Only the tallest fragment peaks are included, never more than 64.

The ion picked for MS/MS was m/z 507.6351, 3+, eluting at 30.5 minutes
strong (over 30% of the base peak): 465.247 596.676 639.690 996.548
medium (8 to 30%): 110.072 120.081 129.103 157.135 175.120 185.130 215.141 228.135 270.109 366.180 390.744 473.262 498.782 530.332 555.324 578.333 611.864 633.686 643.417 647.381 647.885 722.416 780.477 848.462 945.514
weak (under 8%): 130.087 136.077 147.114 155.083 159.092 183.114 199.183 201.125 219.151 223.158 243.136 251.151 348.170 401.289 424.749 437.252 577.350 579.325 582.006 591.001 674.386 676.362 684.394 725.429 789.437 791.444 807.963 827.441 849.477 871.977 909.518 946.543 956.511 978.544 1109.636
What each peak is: imm(H) at 110.072, y1 at 175.120, b3 at 228.135, y6(2+) at 390.744, y3 at 401.289, y8(2+) at 498.782, y4 at 530.332, y9(2+) at 555.324, y10(2+) at 611.864, y5 at 643.417, y11(2+) at 647.381, y11(2+) M+1 at 647.885, y13(2+) at 725.429, y6 at 780.477, y7 at 909.518, y8-H2O at 978.544, y8 at 996.548, y9 at 1109.636
Leading candidate: AGVALISEHIELLR (very high, 99%)
Error: +7.4 ppm; Matched intensity: 32%; Bonds covered: 11 of 13; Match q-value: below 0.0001; Species: Acididesulfobacillus acetoxydans; Observed mass: 1519.883 Da
Probably mixed in: HLDVLPGDVSVMLK (3+), giving y1 at 147.114, b2 at 251.151, b3 at 366.180, b4 at 465.247, b5 at 578.333, y8 at 848.462, y9 at 945.514

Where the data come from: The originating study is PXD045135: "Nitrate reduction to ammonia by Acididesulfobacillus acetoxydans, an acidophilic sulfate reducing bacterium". Origin (species): Acididesulfobacillus acetoxydans. Digestion of the proteins employed trypsin. Precursors were fragmented using HCD; instrument: Orbitrap Exploris 480.